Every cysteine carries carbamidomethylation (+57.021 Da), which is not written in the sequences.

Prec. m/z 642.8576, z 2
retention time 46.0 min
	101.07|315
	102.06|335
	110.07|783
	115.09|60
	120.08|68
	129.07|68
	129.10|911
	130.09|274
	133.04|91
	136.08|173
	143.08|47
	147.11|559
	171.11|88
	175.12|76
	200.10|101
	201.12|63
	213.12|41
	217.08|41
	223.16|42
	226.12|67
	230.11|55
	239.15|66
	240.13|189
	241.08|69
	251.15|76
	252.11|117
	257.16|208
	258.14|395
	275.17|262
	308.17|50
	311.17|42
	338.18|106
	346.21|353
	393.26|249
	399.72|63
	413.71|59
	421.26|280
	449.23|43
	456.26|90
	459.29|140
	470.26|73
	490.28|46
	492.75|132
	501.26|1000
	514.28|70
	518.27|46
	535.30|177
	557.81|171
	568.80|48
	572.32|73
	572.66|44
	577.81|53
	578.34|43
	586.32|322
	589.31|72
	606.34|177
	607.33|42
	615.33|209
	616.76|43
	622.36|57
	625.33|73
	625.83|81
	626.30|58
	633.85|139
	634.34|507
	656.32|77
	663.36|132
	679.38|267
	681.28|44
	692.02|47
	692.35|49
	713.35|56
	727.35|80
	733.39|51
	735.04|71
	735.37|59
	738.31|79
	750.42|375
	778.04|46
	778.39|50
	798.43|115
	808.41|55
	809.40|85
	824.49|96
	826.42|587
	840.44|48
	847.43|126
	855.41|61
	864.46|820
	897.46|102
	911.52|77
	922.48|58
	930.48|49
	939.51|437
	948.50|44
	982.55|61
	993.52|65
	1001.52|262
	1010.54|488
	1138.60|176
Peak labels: 101.07 is immonium Q | 110.07 is immonium H | 129.07 is int. AG | 129.10 is y1-H2O | 130.09 is y1-NH3 | 136.08 is immonium Y | 147.11 is y1 | 171.11 is b2 | 200.10 is int. AQ | 223.16 is int. LH-CO | 251.15 is int. LH | 252.11 is int. HN | 257.16 is y2-H2O | 258.14 is y2-NH3 | 275.17 is y2 | 308.17 is int. GLH | 346.21 is y3 | 393.26 is a4 | 413.71 is b8^2 | 421.26 is b4 | 459.29 is y4 | 470.26 is b9^2 | 492.75 is y9-NH3^2 | 501.26 is y9^2 | 518.27 is b5-NH3 | 535.30 is b5 | 557.81 is y10^2 | 577.81 is y11-NH3^2 | 578.34 is a6 | 586.32 is y11^2 | 589.31 is b6-NH3 | 606.34 is b6 | 622.36 is y5 | 633.85 is p-H2O^2 | 634.34 is p-NH3^2 | 663.36 is b7 | 679.38 is y6 | 733.39 is y7-NH3 | 750.42 is y7 | 798.43 is a8 | 808.41 is b8-H2O | 809.40 is b8-NH3 | 826.42 is b8 | 847.43 is y8-NH3 | 864.46 is y8 | 911.52 is a9 | 922.48 is b9-NH3 | 939.51 is b9 | 982.55 is a10 | 993.52 is b10-NH3 | 1001.52 is y9 | 1010.54 is b10 | 1138.60 is b11
Top hit: LGLHNAGYLAQK (0.99)
PTMs: none; Error: +1.6 ppm; Intensity explained: 79%; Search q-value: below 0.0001; Observed mass: 1283.701 Da; Residues the ladder does not order: none

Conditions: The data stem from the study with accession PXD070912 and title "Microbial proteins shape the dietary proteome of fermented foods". The sample: material: tempeh; extract: SDS lysate, S-Trap tryptic peptides. Digestion protease: trypsin. Tandem mass spectra were obtained on Orbitrap Exploris 480 by means of HCD fragmentation.